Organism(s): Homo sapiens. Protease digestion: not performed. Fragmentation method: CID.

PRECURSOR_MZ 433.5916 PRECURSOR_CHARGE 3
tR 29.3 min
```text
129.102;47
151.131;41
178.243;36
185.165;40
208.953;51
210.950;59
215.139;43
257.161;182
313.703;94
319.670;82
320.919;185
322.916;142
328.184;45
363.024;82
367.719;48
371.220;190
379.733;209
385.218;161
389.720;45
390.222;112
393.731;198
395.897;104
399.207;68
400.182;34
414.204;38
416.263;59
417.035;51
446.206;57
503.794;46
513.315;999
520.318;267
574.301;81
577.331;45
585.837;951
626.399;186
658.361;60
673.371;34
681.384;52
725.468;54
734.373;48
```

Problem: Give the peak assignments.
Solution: y3 (416.263), y4 (513.315), y4(2+) (257.161), y5 (626.399), y5(2+) (313.703), y6 (725.468), y9(2+) (520.318), y10(2+) (585.837), b4 (446.206), b5 (574.301), b6 (673.371), b7(2+) (393.731), b6-H2O(2+) (328.184), b7-NH3(2+) (385.218)

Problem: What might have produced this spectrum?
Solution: KMADKVLPQRI
Conf.: almost certain, 99%
Close rivals: none found

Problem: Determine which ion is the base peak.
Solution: m/z 513.315 is labelled y4, which refers to the last 4 residues (PQRI), charge 1+.

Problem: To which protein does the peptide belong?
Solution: SWI/SNF-related matrix-associated actin-dependent regulator of chromatin subfamily D member 2 (SMARCD2, Q92925), residues 139 to 149.

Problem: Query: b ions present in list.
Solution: b4, b5, b6 and b7.